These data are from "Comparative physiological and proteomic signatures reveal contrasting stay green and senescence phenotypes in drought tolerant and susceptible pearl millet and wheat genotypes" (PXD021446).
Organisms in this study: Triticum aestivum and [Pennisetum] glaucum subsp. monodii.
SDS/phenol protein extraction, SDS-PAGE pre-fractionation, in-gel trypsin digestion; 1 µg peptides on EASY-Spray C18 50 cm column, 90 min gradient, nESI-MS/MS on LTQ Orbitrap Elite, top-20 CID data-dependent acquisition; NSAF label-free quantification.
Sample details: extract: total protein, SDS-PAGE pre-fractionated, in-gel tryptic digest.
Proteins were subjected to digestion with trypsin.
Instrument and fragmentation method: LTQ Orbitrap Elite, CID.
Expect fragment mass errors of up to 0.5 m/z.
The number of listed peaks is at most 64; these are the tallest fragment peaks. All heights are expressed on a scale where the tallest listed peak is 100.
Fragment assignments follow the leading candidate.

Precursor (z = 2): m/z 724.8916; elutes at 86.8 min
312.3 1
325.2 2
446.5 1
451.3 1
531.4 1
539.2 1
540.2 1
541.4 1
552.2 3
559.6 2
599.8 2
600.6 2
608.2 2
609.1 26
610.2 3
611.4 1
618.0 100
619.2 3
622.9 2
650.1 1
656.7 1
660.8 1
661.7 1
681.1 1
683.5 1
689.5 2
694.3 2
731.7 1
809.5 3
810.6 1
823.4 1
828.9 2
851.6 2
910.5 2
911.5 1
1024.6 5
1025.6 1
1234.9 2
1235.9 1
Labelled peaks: 552.2 y4; 809.5 y7; 910.5 y8; 1024.6 y9; 1234.9 y11; 618.0 y11++; 609.1 y5 or y11-H2O++; 810.6 y7 isotope; 911.5 y8 isotope; 1025.6 y9 isotope; 1235.9 y11 isotope
Candidates, best first:
1. DVPLNTSLGTYIR: firm
Mods: none
Molecular formula: C64H105N17O21
Calculated mass: 1447.7671 Da
Error: +1.1 ppm
Share of listed intensity explained: 77%
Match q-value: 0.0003
Protein match: Alpha/beta hydrolase fold-3 domain-containing protein (LOC123157953, A0A3B6SGC6)
Order not shown by the fragments: D1-V2, P3-L4, S7-G9, T10-R13